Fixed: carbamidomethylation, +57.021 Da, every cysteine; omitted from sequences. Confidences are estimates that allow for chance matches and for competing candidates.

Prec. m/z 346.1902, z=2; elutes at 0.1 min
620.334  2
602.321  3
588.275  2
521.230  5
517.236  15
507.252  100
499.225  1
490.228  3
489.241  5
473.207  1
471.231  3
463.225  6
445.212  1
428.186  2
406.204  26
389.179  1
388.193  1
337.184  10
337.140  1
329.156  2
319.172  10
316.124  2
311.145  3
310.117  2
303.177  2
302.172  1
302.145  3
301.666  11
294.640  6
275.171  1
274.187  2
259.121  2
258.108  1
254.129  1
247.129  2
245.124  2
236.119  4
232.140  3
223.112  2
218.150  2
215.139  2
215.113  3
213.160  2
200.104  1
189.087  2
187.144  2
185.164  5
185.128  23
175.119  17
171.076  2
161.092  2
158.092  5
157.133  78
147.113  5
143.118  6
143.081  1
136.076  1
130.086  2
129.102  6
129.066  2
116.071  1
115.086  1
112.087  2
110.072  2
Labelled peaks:
  175.119 y1
  232.140 y2
  319.172 y3
  406.204 y4
  507.252 y5
  254.129 y5++
  620.334 y6
  185.128 b2
  158.092 y1-NH3
  215.113 y2-NH3
  302.145 y3-NH3
  388.193 y4-H2O
  389.179 y4-NH3
  489.241 y5-H2O
  490.228 y5-NH3
  245.124 y5-H2O++
  602.321 y6-H2O
  301.666 y6-H2O++
  157.133 a2
  337.184 prec-H2O++
  161.092 internal TS-CO
  171.076 internal TS-H2O
  187.144 internal LT-CO
  189.087 internal TS
  215.139 internal LT
  302.172 internal LTS
  112.087 imm(R-NH3)
Leading candidate: ALTSSGR, near certain
Modifications: none
Mass error: -0.3 ppm
Share of listed intensity explained: 76%
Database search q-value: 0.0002
Order taken from the database: none

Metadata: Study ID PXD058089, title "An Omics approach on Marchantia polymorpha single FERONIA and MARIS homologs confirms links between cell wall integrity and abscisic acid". Sample organism: Marchantia polymorpha. The sample: run type: fraction series; material: thallus with rhizoids; pooled conditions: Tak-1, Tak-2, Mpfer-1, Mpmri-1; extract: strong cation exchange fractionation; fraction: SCX fraction 7. Peptides were generated by digestion with trypsin. The spectra come from Q Exactive Plus, and fragmentation was by HCD.